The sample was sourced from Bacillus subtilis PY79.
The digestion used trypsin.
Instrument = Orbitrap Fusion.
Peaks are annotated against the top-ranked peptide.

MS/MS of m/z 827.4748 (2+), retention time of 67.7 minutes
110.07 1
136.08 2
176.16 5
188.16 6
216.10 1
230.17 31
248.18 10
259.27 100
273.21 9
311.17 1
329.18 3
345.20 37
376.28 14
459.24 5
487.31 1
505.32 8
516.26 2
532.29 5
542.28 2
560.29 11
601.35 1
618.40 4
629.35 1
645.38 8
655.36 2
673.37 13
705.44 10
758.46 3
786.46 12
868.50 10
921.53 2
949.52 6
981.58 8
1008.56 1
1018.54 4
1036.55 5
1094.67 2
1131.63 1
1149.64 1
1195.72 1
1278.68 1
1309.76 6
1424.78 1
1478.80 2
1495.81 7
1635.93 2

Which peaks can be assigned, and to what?
immonium Y: 136.08
int(NT): 216.10
intact tag: 230.17
int(NTI-H2O): 311.17
int(NTI): 329.18
b1: 345.20
y1: 376.28
b2: 459.24
y2-H2O: 487.31
y2: 505.32
a3: 532.29
b3-H2O: 542.28
b3: 560.29
y3: 618.40
a4: 645.38
b4-H2O: 655.36
b4: 673.37
y4: 705.44
a5: 758.46
b5: 786.46
y5: 868.50
a6: 921.53
b6: 949.52
y6: 981.58
a7: 1008.56
b7-H2O: 1018.54
b7: 1036.55
y7: 1094.67
b8-H2O: 1131.63
b8: 1149.64
y8: 1195.72
b9: 1278.68
y9: 1309.76

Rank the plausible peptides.
(tmt)-N(deam)NTILYSIEK(tmt)
P(correct): 99%

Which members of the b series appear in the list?
b1, b2, b3, b4, b5, b6, b7, b8 and b9.

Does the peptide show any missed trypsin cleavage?
No, none.

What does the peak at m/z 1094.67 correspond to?
mz=1094.67; ion=y7; description=the last 7 residues (ILYSIEK), charge 1+

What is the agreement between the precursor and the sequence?
The deviation from the calculated m/z of 827.4768 is -2.4 ppm.